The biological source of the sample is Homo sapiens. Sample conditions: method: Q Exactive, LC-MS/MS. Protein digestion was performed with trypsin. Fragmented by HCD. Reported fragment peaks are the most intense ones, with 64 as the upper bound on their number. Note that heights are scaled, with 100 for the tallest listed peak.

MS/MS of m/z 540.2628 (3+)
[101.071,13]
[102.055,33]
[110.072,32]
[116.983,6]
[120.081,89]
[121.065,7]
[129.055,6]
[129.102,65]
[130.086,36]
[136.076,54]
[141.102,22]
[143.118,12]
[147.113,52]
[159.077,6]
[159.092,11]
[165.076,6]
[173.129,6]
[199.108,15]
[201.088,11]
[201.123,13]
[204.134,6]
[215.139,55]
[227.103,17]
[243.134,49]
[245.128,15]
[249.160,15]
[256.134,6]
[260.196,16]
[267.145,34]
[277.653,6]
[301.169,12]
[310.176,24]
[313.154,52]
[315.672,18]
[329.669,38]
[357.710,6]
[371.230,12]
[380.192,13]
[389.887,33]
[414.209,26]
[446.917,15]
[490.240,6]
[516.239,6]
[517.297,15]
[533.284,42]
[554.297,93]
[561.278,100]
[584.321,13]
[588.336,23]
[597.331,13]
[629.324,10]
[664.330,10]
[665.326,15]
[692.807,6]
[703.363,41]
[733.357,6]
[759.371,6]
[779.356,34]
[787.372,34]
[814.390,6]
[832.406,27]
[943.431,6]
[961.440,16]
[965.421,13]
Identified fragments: 147.113 [y1] | 260.196 [y2] | 517.297 [y4] | 588.336 [y5] | 703.363 [y6] | 832.406 [y7] | 961.440 [y8] | 414.209 [b4] | 561.278 [b5] | 329.669 [b6(2+)] | 787.372 [b7] | 129.102 [y1-H2O] | 130.086 [y1-NH3] | 371.230 [y3-NH3] | 814.390 [y7-H2O] | 943.431 [y8-H2O] | 101.071 [a2] | 533.284 [a5] | 490.240 [internal GREF] | 102.055 [imm E] | 120.081 [imm F]
Peptide candidates:
1) AGREFPEEDAEQLK, 0.99
Chemical formula: C69H107N19O26; Monoisotopic mass: 1617.7635 Da; Mass error: +1.9 ppm; Intensity explained: 46%; Bonds covered: 9 of 13; Taxon: Homo sapiens; Measured neutral mass: 1617.767 Da; Stretches of unproven order: A1-E4, E11-Q12